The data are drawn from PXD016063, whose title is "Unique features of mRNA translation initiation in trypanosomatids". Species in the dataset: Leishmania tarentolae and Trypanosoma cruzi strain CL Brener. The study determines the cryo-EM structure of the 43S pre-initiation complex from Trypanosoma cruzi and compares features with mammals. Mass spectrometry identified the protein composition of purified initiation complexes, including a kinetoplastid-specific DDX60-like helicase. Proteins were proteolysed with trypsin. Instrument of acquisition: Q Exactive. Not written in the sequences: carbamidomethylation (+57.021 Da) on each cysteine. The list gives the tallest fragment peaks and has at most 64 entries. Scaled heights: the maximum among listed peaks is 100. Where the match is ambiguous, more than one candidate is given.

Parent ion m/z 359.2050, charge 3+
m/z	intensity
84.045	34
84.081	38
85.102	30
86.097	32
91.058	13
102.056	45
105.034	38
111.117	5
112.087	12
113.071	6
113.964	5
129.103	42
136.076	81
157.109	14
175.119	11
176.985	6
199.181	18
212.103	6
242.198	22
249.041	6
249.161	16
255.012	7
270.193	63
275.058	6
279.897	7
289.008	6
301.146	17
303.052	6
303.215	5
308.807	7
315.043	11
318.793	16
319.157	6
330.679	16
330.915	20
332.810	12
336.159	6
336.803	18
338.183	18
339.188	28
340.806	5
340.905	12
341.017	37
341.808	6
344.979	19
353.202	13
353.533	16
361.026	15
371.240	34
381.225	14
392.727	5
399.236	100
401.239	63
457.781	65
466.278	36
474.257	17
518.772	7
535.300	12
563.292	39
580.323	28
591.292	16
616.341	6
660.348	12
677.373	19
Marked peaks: y2+ (303.22), y3+ (466.28), y4+ (580.32), y5+ (677.37), y5++ (339.19), b2+ (270.19), b3+ (399.24), y1-H2O+ (129.10), y4-NH3+ (563.29), y5-NH3+ (660.35), y5-NH3++ (330.68), b3-H2O+ (381.23), a2+ (242.20), a3+ (371.24), prec-H2O+++ (353.20), prec-NH3+++ (353.53), internal-PN (212.10), Imm-E-H2O (84.05), Imm-K-NH3 (84.08), Imm-L/I (86.10), Imm-E (102.06), Imm-R-NH3 (112.09), Imm-Y (136.08)
Matches:
* RIEPNYRK (0.99)
Mods: none
Monoisotopic mass: 1074.5934 Da
Mass error: -0.2 ppm
Share of listed intensity explained: 55%
Cleavages seen: 5 of 7
Protein: 40S ribosomal protein S24 (Tc00.1047053507681.150, Q4DW38)
Species: Trypanosoma cruzi
Measured neutral mass: 1074.593 Da
Order not shown by the fragments: R1-I2, R7-K8